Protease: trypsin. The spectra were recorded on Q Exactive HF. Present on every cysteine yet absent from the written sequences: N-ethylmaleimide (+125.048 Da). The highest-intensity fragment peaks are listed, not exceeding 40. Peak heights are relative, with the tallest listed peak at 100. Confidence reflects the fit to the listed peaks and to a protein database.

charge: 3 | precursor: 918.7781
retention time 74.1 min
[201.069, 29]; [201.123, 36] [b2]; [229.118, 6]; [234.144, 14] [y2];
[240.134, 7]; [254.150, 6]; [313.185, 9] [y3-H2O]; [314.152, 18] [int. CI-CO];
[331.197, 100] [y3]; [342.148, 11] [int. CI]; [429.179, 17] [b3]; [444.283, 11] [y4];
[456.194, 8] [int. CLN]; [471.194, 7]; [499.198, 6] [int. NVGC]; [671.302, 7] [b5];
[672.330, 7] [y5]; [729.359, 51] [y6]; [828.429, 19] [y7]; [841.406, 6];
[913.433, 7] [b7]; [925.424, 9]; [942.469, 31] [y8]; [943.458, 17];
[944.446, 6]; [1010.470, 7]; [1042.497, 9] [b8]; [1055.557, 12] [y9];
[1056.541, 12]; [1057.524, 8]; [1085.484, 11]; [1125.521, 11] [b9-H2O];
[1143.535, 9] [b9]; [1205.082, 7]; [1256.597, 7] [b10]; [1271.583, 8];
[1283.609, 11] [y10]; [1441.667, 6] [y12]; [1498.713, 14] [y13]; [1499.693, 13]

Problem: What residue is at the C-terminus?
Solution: Lysine [K].

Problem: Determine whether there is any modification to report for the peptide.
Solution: No, none.

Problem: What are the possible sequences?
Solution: TVCIEKNETLGGTCLNVGCIPSK - 99%

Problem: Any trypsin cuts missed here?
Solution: The enzyme failed to cut after K6, giving a count of 1.

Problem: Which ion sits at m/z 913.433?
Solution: The ion observed at m/z 913.433 is b7. It represents the first 7 residues (TVCIEKN), charge 1+.

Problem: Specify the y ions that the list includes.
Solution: y2, y3, y4, y5, y6, y7, y8, y9, y10, y12 and y13.